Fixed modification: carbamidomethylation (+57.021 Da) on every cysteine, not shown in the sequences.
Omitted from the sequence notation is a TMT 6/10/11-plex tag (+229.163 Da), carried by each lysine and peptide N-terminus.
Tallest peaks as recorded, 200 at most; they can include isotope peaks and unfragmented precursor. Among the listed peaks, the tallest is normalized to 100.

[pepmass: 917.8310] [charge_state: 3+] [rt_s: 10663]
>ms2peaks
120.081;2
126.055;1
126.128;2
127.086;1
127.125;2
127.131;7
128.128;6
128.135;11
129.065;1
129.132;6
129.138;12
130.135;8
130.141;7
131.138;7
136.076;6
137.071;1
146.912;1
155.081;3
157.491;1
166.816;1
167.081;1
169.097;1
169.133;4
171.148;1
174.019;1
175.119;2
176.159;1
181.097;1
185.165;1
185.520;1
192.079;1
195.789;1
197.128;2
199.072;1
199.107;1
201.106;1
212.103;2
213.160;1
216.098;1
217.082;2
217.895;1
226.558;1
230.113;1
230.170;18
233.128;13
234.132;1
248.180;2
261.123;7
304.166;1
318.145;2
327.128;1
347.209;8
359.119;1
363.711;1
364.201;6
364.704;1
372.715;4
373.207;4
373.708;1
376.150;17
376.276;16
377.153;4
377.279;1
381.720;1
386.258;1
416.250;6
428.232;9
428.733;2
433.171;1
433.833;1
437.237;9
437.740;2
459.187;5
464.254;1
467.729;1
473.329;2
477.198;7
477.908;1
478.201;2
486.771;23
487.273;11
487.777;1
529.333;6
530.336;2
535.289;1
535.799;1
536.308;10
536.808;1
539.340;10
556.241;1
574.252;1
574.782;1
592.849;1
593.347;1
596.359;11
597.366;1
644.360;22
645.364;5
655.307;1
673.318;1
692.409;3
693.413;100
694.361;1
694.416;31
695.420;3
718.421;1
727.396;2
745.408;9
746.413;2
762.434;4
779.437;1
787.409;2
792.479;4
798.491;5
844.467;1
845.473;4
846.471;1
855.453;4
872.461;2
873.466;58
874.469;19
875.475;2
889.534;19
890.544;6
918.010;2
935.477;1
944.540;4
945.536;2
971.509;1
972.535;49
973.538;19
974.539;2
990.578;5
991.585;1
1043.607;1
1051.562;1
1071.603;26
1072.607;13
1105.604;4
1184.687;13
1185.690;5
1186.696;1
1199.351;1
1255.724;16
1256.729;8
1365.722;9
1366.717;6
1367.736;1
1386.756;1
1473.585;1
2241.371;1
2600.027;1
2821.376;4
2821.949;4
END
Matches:
- WLDTQVVLAMPYDTPVPGYK (very high, 99%)
Monoisotopic mass: 2750.4759 Da | Share of listed intensity explained: 80% | Cleavages seen: 18 of 19 | Source protein: Glycogen phosphorylase, brain form (PYGB, P11216) | Protein's organism: Homo sapiens | Neutral mass: 2750.471 Da | Residues whose order the peaks leave open: P11-Y12
Labelled peaks: 126.128 reporter, 127.086 PG-CO internal, 127.125 reporter, 127.131 reporter, 128.128 reporter, 128.135 reporter, 129.132 reporter, 129.138 reporter, 130.135 reporter, 130.141 reporter, 131.138 reporter, 136.076 immonium Y, 155.081 PG internal, 169.133 PV-CO internal, 181.097 TP-H2O internal, 185.165 VL-CO internal, 197.128 PV internal, 199.072 DT-H2O internal, 199.107 TP internal, 212.103 TQ-H2O internal, 213.160 VL internal, 217.082 DT internal, 230.113 TQ internal, 230.170 intact tag, 233.128 PY-CO internal, 234.132 PY-CO internal isotope, 261.123 PY internal, 318.145 PGY internal, 347.209 y4(2+), 376.150 PYD internal, 376.276 y1, 377.153 PYD internal isotope, 377.279 y1 isotope, 416.250 b1, 477.198 PYDT internal, 478.201 PYDT internal isotope, 529.333 b2, 530.336 b2 isotope, 539.340 y2, 574.252 PYDTP internal, 596.359 y3, 597.366 y3 isotope, 644.360 b3, 645.364 b3 isotope, 673.318 PYDTPV internal, 693.413 y4, 694.416 y4 isotope, 695.420 y4 2nd isotope, 727.396 b4-H2O, 745.408 b4, 746.413 b4 isotope, 792.479 y5, 845.473 a5, 846.471 a5 isotope, 855.453 b5-H2O, 873.466 b5, 874.469 b5 isotope, 875.475 b5 2nd isotope, 889.534 y6, 890.544 y6 isotope, 944.540 a6, 945.536 a6 isotope, 972.535 b6, 973.538 b6 isotope, 974.539 b6 2nd isotope, 990.578 y7, 991.585 y7 isotope, 1043.607 a7, 1071.603 b7, 1072.607 b7 isotope, 1105.604 y8, 1184.687 b8, 1185.690 b8 isotope, 1186.696 b8 2nd isotope, 1255.724 b9, 1256.729 b9 isotope, 1365.722 y10, 1366.717 y10 isotope, 1386.756 b10

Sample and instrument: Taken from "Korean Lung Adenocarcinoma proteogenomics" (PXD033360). The sample was prepared from Homo sapiens. Sample details: material: lung tissue; clinical group: never-smoker lung adenocarcinoma without EGFR or ALK alteration; extract: tryptic peptides, high-pH reversed-phase fraction, global proteome; fraction: 24. Proteins were subjected to digestion with trypsin. Fragmentation was carried out by HCD, with Q Exactive as the instrument.